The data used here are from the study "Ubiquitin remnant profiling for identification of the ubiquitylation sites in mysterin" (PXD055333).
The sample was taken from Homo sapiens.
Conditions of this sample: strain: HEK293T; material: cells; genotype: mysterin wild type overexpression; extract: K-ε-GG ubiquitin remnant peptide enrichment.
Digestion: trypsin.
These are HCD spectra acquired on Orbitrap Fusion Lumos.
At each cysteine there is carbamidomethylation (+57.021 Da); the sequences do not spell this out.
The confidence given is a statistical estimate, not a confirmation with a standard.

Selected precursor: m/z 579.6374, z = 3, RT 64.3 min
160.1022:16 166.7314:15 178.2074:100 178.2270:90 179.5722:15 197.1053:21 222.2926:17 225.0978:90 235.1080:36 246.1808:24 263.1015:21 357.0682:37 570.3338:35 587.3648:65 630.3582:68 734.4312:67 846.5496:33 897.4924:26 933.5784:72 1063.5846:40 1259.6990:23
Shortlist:
1. ASDGFPVYQEK(+114.04)IIR (60%)
Measured neutral mass: 1735.890 Da
Peaks accounted for: y9²⁺ = 630.3582; y7 = 1063.5846; y9 = 1259.6990